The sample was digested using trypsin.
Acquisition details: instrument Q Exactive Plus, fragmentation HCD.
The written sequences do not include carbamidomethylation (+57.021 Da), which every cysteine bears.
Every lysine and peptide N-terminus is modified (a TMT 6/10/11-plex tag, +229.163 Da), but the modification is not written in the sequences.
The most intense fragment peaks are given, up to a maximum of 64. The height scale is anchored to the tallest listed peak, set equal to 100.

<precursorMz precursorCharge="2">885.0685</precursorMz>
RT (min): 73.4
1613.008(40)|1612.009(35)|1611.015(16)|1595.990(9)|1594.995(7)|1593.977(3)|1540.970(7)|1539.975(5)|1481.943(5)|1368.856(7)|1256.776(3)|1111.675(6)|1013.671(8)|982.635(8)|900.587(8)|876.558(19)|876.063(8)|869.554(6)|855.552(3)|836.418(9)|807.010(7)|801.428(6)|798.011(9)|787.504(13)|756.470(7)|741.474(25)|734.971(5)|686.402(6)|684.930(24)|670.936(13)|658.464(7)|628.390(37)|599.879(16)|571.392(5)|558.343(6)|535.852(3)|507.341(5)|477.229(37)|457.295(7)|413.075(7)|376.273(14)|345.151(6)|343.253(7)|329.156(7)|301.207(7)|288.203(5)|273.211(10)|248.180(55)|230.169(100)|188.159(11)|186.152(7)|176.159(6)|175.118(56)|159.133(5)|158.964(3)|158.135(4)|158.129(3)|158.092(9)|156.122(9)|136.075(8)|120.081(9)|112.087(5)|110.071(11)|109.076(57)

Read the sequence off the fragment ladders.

The precursor's neutral mass is 1768.122 Da, given m/z 885.0685 and charge 2+.

y ladder as read from the C-terminus, with water plus a proton (19.018) as the base:
y1 175.118: +156.100 = R
y2 288.203: +113.085 = L/I
y? 571.392: +283.189 = a gap that this step does not resolve
y? 756.470: +185.078 = a gap (could be A + N, or G + Q, in either order)
y? 869.554: +113.084 = L/I
y? 982.635: +113.081 = L/I
y? 1111.675: +129.040 = E
The gap from the last y ion to the whole peptide (MH+) is 657.45, which corresponds to a gap (could be A + K(+229.16), after taking off the terminal +229.16, in either order)

Here is the b series, read from the N-terminus and starting from a proton (1.007):
b1 301.207: +300.200 = A with the terminal +229.16
b2 658.464: +357.257 = K(+229.16)
b3 787.504: +129.040 = E
b4 900.587: +113.083 = L/I
b5 1013.671: +113.084 = L/I
b? 1368.856: +355.185 = a gap that this step does not resolve
b? 1481.943: +113.087 = L/I
Gap between the last b ion and the whole peptide (MH+, less water): 269.18 = a gap (could be L/I + R, in either order)

Joining the ladders at b 1368.856 and y 571.392: 170.11 = a gap (could be A + V, or G + L/I, in either order)

So far the sequence reads AKELL[gap 185.078][gap 170.11]LLR, with masses in place of the unread parts. L is written for L/I.

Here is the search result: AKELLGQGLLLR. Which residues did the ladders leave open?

The gap of 185.078 is GQ, calculated 185.080.
The gap of 170.11 is GL, calculated 170.106.
Total: 1768.134 Da calculated, 1768.122 Da from the precursor.

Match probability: 99%
Labelled peaks:
* 112.087 = immonium R-NH3
* 158.092 = y1-NH3
* 175.118 = y1
* 230.169 = intact tag
* 273.211 = a1
* 288.203 = y2
* 301.207 = b1
* 535.852 = b6++
* 571.392 = y5
* 599.879 = b7++
* 628.390 = b8++
* 658.464 = b2
* 684.930 = b9++
* 734.971 = y11++
* 741.474 = b10++
* 756.470 = y7
* 787.504 = b3
* 798.011 = b11++
* 869.554 = y8
* 876.063 = precursor-H2O++
* 876.558 = precursor-NH3++
* 900.587 = b4
* 982.635 = y9
* 1013.671 = b5
* 1111.675 = y10
* 1368.856 = b9
* 1481.943 = b10